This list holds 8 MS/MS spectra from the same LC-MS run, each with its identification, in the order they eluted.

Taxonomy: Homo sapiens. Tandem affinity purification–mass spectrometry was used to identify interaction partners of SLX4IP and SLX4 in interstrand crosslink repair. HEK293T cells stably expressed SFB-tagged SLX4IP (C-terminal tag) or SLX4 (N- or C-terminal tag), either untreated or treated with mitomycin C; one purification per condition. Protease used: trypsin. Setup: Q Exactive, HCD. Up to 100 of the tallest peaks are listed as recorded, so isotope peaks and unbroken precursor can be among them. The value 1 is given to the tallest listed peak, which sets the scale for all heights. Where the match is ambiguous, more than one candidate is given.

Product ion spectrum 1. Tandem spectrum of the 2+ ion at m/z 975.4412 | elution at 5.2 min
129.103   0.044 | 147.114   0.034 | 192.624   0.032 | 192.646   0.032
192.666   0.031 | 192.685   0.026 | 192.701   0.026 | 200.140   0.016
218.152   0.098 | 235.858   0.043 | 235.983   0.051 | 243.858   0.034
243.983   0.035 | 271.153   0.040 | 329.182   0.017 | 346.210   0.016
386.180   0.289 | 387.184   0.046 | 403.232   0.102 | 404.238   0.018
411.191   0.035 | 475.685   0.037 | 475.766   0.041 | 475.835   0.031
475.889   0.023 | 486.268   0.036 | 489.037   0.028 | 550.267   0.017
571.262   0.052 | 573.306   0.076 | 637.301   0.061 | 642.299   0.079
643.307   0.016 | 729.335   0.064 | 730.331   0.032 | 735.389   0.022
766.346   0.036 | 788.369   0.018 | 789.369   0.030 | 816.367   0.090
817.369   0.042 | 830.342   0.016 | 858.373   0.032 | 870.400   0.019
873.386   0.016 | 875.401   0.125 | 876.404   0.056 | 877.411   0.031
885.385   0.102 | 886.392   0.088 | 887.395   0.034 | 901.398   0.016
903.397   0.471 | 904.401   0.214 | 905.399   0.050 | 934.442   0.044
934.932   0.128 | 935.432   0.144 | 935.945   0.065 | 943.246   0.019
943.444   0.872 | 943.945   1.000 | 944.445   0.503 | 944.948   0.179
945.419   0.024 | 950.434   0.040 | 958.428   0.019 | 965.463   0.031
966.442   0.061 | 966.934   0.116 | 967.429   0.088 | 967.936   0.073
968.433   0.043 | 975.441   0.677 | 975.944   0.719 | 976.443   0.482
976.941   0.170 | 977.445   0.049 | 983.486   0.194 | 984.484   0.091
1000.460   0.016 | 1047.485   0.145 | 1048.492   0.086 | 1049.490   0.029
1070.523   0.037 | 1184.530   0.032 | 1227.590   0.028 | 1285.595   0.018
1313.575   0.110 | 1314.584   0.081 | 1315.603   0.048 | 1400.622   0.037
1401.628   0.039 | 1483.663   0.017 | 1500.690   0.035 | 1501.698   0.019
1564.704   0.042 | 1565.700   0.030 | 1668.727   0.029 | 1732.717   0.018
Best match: RNDGQASSSPPSESM(+15.99)GQAK
Chance of being right: 0.99
Error: +6.9 ppm; Observed mass: 1948.868 Da
Peak assignments: 147.114 is y1, 218.152 is y2, 346.210 is y3, 403.232 is y4, 550.267 is y5, 637.301 is y6, 766.346 is y7, 950.434 is y9, 1047.485 is y10, 1564.704 is y16, 271.153 is b2, 386.180 is b3, 571.262 is b5, 642.299 is b6, 729.335 is b7, 816.367 is b8, 903.397 is b9, 1000.460 is b10, 1184.530 is b12, 1313.575 is b13, 1400.622 is b14, 1732.717 is b17, 129.103 is y1-H2O, 200.140 is y2-H2O, 329.182 is y3-NH3, 486.268 is y5-CH4SO, 573.306 is y6-CH4SO, 983.486 is y10-CH4SO, 1070.523 is y11-CH4SO, 885.385 is b9-H2O, 1668.727 is b17-CH4SO, 788.369 is a8, 875.401 is a9, 943.444 is prec-CH4SO 2+, 966.442 is prec-H2O 2+, 966.934 is prec-NH3 2+, 975.441 is prec 2+, 411.191 is internal PPSE, 387.184 is b3 isotope, 404.238 is y4 isotope, 643.307 is b6 isotope, 817.369 is b8 isotope, 876.404 is a9 isotope, 877.411 is a9 2nd isotope, 886.392 is b9-H2O isotope, 887.395 is b9-H2O 2nd isotope, 904.401 is b9 isotope, 905.399 is b9 2nd isotope, 943.945 is prec-CH4SO 2+ isotope, 944.445 is prec-CH4SO 2+ 2nd isotope, 944.948 is prec-CH4SO 2+ 3rd isotope, 967.429 is prec-NH3 2+ isotope, 967.936 is prec-NH3 2+ 2nd isotope, 968.433 is prec-NH3 2+ 3rd isotope, 975.944 is prec 2+ isotope, 976.443 is prec 2+ 2nd isotope, 976.941 is prec 2+ 3rd isotope, 984.484 is y10-CH4SO isotope, 1048.492 is y10 isotope, 1049.490 is y10 2nd isotope, 1314.584 is b13 isotope, 1401.628 is b14 isotope, 1565.700 is y16 isotope

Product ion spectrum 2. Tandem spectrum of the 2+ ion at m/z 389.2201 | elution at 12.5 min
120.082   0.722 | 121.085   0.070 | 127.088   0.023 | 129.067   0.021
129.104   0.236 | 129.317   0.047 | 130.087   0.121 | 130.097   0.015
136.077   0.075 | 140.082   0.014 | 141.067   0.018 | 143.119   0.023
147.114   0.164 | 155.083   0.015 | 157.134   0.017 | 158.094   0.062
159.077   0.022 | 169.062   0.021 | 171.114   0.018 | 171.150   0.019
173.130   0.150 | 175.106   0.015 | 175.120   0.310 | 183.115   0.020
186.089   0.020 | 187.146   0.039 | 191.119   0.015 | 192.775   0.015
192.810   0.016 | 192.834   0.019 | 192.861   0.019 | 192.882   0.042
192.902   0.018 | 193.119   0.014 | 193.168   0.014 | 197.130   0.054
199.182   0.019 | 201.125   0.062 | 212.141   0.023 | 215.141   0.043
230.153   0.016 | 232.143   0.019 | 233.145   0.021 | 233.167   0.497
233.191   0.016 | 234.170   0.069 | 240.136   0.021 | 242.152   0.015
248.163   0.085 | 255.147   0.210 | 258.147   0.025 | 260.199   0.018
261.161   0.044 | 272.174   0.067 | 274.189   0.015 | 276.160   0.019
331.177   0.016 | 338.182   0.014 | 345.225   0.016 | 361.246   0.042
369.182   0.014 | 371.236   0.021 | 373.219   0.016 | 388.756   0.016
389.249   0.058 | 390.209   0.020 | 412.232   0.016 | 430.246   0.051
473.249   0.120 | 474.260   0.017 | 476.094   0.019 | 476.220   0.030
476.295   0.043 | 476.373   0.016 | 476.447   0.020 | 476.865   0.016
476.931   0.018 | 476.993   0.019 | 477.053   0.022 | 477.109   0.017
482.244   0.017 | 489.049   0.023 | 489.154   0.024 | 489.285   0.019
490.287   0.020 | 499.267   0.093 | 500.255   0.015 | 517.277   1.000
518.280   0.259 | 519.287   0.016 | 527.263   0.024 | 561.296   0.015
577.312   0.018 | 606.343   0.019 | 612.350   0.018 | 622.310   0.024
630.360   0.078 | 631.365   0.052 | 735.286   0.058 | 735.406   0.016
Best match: FISGTPR
Chance of being right: 0.99
Error: +9.7 ppm; Observed mass: 776.426 Da
Peak assignments: 175.120 is y1, 272.174 is y2, 373.219 is y3, 430.246 is y4, 517.277 is y5, 630.360 is y6, 261.161 is b2, 158.094 is y1-NH3, 255.147 is y2-NH3, 412.232 is y4-H2O, 499.267 is y5-H2O, 500.255 is y5-NH3, 612.350 is y6-H2O, 233.167 is a2, 141.067 is internal GT-H2O, 159.077 is internal GT, 173.130 is internal IS-CO, 183.115 is internal IS-H2O, 201.125 is internal IS, 240.136 is internal ISG-H2O, 258.147 is internal ISG, 120.082 is imm. F, 121.085 is imm. F isotope, 234.170 is a2 isotope, 518.280 is y5 isotope, 519.287 is y5 2nd isotope, 631.365 is y6 isotope

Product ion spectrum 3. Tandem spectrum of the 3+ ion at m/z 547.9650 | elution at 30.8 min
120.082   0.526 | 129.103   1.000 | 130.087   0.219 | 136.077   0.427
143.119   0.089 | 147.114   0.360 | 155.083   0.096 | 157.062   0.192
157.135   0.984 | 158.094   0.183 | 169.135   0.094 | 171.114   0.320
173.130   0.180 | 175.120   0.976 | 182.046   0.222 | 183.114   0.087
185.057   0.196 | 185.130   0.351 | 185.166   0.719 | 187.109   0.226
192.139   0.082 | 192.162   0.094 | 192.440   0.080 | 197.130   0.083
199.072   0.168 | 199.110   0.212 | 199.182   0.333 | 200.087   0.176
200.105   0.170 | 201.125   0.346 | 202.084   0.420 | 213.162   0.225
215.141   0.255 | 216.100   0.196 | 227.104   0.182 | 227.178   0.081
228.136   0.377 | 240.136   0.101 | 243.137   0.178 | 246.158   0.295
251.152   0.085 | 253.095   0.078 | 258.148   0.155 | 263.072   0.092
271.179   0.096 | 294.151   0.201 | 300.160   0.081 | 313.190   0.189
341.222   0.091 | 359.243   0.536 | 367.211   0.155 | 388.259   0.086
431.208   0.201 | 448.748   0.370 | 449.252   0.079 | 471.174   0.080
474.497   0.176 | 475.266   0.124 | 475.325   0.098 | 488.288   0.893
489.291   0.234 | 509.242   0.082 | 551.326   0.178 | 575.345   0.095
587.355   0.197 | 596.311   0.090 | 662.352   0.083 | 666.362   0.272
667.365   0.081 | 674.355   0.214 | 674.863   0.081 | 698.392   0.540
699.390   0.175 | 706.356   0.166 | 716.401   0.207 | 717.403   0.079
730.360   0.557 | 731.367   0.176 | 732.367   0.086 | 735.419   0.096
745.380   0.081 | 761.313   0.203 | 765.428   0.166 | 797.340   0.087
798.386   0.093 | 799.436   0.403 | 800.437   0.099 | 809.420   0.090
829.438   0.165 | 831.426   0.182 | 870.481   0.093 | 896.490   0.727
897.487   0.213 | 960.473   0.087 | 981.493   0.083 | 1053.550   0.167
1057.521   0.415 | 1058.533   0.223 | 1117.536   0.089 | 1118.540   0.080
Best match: IVQALSNSVGEIHM(+15.99)K
Chance of being right: 0.90
Error: +10.7 ppm; Observed mass: 1640.873 Da
Peak assignments: 147.114 is y1, 294.151 is y2, 431.208 is y3, 730.360 is y6, 829.438 is y7, 1117.536 is y10, 213.162 is b2, 341.222 is b3, 129.103 is y1-H2O, 130.087 is y1-NH3, 367.211 is y3-CH4SO, 765.428 is y7-CH4SO, 706.356 is y13-H2O 2+, 666.362 is b13-NH3 2+, 185.166 is a2, 731.367 is y6 isotope, 732.367 is y6 2nd isotope, 1118.540 is y10 isotope

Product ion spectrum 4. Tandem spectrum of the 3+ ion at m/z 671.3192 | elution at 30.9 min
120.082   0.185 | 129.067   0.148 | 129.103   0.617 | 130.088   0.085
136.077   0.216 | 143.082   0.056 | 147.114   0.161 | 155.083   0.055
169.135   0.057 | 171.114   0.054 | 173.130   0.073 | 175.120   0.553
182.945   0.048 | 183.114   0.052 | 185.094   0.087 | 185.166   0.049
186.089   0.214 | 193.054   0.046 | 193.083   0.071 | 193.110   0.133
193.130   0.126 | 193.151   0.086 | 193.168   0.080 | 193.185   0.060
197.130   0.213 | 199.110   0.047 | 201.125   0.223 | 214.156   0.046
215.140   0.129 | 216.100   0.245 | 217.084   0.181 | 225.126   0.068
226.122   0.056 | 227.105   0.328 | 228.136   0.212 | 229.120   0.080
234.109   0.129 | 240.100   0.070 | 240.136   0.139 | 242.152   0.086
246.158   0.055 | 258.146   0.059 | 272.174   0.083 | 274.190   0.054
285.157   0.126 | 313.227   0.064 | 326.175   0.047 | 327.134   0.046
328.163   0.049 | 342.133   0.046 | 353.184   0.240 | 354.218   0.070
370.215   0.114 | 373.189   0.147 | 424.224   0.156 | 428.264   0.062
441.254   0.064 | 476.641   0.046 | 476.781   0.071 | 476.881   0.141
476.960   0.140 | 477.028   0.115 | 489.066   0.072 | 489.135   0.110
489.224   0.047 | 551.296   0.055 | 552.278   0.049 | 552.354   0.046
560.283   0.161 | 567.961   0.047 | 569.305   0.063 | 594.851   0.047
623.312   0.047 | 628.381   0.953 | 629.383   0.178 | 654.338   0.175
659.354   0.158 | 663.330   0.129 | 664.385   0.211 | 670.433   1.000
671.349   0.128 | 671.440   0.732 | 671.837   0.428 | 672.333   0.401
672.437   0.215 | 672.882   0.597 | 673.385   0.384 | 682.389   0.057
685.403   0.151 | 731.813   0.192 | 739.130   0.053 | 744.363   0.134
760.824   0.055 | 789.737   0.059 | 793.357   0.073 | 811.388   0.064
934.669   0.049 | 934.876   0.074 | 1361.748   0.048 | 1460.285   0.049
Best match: QLQAQIDNQNDPEVGQQS
Chance of being right: 0.90
Error: +5.7 ppm; Observed mass: 2010.936 Da
Peak assignments: 234.109 is y2, 744.363 is y7, 242.152 is b2, 370.215 is b3, 441.254 is b4, 569.305 is b5, 682.389 is b6, 216.100 is y2-H2O, 217.084 is y2-NH3, 225.126 is b2-NH3, 353.184 is b3-NH3, 424.224 is b4-NH3, 551.296 is b5-H2O, 552.278 is b5-NH3, 664.385 is b6-H2O, 214.156 is a2

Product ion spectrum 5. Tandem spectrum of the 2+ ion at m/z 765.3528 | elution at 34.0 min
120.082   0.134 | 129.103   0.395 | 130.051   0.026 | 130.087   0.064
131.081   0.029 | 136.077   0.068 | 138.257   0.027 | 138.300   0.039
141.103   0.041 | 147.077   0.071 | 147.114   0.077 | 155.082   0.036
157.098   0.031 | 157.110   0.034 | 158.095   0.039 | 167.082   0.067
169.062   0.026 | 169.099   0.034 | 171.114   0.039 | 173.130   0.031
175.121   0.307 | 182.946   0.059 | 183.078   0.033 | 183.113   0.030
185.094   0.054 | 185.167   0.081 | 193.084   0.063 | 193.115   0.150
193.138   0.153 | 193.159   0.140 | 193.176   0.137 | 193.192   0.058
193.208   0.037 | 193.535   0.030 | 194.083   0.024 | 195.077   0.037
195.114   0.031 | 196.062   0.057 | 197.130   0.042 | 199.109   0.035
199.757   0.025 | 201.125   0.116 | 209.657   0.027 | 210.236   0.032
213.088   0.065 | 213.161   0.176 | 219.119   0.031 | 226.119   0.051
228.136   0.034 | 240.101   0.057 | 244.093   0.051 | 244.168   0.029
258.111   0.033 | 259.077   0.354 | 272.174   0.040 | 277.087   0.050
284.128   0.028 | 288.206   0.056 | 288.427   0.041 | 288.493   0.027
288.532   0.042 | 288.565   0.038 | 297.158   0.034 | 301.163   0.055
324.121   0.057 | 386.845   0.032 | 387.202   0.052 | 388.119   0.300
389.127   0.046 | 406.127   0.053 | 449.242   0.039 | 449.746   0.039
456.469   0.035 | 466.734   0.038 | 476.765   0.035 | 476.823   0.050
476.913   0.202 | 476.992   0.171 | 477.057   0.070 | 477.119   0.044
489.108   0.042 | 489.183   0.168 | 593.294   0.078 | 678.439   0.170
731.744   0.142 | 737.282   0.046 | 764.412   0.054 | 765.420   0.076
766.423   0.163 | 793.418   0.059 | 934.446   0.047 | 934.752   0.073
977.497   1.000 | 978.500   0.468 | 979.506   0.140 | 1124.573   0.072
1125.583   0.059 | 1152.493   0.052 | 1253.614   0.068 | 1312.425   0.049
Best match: EM(+15.99)EFPSSLTSTER
Chance of being right: 0.99
Error: +12.7 ppm; Observed mass: 1528.691 Da
Peak assignments: 175.121 is y1, 593.294 is y5, 793.418 is y7, 977.497 is y9, 1124.573 is y10, 1253.614 is y11, 277.087 is b2, 406.127 is b3, 737.282 is b6, 157.110 is y1-H2O, 158.095 is y1-NH3, 387.202 is y3-H2O, 213.088 is b2-CH4SO, 259.077 is b2-H2O, 388.119 is b3-H2O, 120.082 is imm. F, 389.127 is b3-H2O isotope, 978.500 is y9 isotope, 979.506 is y9 2nd isotope, 1125.583 is y10 isotope

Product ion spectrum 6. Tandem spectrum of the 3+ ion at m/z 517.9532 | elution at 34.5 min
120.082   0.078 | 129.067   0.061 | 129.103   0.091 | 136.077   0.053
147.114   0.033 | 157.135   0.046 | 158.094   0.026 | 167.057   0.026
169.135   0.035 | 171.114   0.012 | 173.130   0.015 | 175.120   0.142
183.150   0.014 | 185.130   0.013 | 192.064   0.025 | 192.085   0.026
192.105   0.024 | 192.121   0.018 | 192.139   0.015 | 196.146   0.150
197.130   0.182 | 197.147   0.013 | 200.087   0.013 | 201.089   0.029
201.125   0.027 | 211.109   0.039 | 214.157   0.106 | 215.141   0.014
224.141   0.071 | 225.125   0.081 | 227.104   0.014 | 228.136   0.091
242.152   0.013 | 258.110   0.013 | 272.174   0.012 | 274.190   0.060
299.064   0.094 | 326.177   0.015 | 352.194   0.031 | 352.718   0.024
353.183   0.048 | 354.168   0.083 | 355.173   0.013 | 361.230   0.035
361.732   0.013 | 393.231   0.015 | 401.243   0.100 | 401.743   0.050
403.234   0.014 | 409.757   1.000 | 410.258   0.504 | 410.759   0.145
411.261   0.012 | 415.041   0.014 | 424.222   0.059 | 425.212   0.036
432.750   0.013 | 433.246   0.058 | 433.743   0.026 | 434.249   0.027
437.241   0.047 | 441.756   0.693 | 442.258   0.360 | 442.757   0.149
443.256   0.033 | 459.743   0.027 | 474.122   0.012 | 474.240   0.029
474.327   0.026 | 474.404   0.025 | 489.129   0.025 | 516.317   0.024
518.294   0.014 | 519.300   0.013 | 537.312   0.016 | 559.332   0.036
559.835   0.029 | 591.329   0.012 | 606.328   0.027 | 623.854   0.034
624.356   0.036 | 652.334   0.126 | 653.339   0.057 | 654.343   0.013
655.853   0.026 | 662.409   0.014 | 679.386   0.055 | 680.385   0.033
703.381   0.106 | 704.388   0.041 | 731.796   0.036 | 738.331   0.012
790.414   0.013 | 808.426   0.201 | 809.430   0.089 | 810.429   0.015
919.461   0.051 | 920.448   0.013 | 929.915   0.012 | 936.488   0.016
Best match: QIEALDPPM(+15.99)RLPR
Chance of being right: 0.99
Error: +8.9 ppm; Observed mass: 1550.838 Da
Peak assignments: 175.120 is y1, 272.174 is y2, 393.231 is y6 2+, 441.756 is y7 2+, 591.329 is y10 2+, 655.853 is y11 2+, 242.152 is b2, 158.094 is y1-NH3, 361.230 is y6-CH4SO 2+, 409.757 is y7-CH4SO 2+, 433.246 is y7-NH3 2+, 559.332 is y10-CH4SO 2+, 623.854 is y11-CH4SO 2+, 224.141 is b2-H2O, 225.125 is b2-NH3, 353.183 is b3-H2O, 354.168 is b3-NH3, 424.222 is b4-H2O, 537.312 is b5-H2O, 652.334 is b6-H2O, 214.157 is a2, 355.173 is b3-NH3 isotope, 361.732 is y6-CH4SO 2+ isotope, 410.258 is y7-CH4SO 2+ isotope, 410.759 is y7-CH4SO 2+ 2nd isotope, 411.261 is y7-CH4SO 2+ 3rd isotope, 433.743 is y7-NH3 2+ isotope, 434.249 is y7-NH3 2+ 2nd isotope, 442.258 is y7 2+ isotope, 442.757 is y7 2+ 2nd isotope, 443.256 is y7 2+ 3rd isotope, 559.835 is y10-CH4SO 2+ isotope, 624.356 is y11-CH4SO 2+ isotope, 653.339 is b6-H2O isotope, 654.343 is b6-H2O 2nd isotope

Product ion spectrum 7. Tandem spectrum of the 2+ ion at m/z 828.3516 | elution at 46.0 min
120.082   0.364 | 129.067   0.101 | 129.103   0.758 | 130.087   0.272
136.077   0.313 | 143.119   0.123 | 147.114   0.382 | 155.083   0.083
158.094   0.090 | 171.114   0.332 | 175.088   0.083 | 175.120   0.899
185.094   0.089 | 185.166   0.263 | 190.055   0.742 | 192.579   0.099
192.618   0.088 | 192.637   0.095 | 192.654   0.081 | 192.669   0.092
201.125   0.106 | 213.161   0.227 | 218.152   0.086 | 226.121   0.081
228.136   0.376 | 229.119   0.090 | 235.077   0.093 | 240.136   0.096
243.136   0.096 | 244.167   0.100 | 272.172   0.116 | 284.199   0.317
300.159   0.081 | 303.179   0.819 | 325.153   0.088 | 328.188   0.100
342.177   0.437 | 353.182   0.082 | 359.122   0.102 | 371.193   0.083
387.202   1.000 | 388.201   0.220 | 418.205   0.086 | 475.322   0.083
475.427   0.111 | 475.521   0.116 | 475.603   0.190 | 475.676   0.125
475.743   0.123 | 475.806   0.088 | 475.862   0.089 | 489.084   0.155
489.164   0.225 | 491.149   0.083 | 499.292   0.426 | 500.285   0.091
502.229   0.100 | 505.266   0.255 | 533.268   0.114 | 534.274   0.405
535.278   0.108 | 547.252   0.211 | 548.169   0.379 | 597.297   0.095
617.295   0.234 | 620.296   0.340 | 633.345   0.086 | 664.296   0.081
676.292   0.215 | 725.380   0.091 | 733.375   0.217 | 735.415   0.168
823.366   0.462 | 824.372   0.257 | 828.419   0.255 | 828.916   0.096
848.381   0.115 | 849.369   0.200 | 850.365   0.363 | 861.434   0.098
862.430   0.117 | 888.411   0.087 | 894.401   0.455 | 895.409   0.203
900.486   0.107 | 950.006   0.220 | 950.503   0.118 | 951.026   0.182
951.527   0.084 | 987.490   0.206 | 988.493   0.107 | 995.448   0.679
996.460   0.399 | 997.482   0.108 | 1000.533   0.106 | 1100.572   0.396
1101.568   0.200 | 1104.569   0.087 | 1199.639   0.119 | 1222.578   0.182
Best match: (+42.01)-M(+15.99)EDGGLTAFEEDQR
Chance of being right: 0.99
Error: +6.4 ppm; Observed mass: 1654.689 Da
Peak assignments: 175.120 is y1, 303.179 is y2, 418.205 is y3, 547.252 is y4, 676.292 is y5, 823.366 is y6, 894.401 is y7, 995.448 is y8, 1222.578 is y11, 190.055 is b1, 491.149 is b4, 548.169 is b5, 158.094 is y1-NH3, 228.136 is internal GGL, 359.122 is internal EDGG, 120.082 is imm. F, 824.372 is y6 isotope, 895.409 is y7 isotope, 996.460 is y8 isotope

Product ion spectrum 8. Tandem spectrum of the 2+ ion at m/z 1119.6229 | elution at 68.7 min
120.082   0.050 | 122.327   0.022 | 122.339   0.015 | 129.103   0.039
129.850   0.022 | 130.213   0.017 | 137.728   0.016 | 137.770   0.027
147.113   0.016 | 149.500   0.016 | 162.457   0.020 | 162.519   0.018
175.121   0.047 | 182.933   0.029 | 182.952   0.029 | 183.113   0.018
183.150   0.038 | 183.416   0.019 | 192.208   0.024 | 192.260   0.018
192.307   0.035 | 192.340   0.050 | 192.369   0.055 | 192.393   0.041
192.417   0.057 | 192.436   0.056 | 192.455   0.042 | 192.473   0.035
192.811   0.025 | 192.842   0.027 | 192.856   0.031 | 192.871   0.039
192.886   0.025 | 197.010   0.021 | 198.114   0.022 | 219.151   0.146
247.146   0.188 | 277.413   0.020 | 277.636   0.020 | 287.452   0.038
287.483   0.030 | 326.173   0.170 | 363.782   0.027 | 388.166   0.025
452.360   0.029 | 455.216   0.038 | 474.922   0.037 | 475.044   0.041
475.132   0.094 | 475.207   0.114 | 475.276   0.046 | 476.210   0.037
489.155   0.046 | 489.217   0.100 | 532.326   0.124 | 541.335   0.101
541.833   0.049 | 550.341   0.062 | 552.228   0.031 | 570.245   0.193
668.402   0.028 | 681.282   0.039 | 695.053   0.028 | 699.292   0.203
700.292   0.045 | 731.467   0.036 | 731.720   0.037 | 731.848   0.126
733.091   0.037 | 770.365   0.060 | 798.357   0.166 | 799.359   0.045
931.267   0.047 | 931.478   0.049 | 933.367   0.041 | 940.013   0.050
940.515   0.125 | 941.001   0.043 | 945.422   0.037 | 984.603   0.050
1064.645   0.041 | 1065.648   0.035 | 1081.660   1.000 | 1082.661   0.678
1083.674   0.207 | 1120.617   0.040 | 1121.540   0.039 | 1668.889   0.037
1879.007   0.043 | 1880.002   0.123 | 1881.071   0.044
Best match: FVIPLDEDEVPPGVAKPLFR
Chance of being right: 0.90
Error: +9.7 ppm; Observed mass: 2237.231 Da
Peak assignments: 175.121 is y1, 532.326 is y4, 731.467 is y6, 984.603 is y9, 1081.660 is y10, 541.335 is y10 2+, 1668.889 is y15, 1879.007 is y17, 940.013 is y17 2+, 247.146 is b2, 1064.645 is y10-NH3, 219.151 is a2, 326.173 is internal PLD, 455.216 is internal PLDE, 550.341 is internal PPGVAK, 570.245 is internal PLDED, 699.292 is internal PLDEDE, 120.082 is imm. F, 541.833 is y10 2+ isotope, 700.292 is internal PLDEDE isotope, 1065.648 is y10-NH3 isotope, 1082.661 is y10 isotope